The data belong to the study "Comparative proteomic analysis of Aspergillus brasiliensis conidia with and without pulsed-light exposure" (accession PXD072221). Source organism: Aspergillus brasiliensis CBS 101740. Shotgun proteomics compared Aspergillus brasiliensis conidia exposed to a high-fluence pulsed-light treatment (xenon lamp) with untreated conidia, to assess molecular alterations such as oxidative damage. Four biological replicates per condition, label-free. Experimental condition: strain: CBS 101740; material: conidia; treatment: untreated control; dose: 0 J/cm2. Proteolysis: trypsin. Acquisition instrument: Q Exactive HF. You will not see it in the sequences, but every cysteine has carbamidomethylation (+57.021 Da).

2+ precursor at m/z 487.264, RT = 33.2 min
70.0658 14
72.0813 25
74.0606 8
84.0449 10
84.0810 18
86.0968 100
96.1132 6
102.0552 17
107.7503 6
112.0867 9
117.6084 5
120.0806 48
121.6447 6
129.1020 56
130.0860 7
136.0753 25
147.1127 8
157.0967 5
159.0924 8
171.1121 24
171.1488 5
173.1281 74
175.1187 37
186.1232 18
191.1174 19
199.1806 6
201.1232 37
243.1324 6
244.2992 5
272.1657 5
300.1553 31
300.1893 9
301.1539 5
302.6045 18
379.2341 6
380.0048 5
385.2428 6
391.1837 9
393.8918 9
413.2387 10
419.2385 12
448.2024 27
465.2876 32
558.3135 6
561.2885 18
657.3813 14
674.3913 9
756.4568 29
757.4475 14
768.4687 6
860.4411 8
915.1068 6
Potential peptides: {"LGELIGKDE": "near certain"}
Modifications: none; Share of listed intensity explained: 31%; Cleavages seen: 6 of 8; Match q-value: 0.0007; Protein's organism: Aspergillus brasiliensis
Explained peaks:
ion	m/z
Imm-E-H2O	84.0449
Imm-K-NH3	84.0810
Imm-L/I	86.0968
Imm-E	102.0552
b2	171.1121
a3	272.1657
b3	300.1553
a4	385.2428
y3	391.1837
b4	413.2387
y4	448.2024
y5	561.2885
y8	860.4411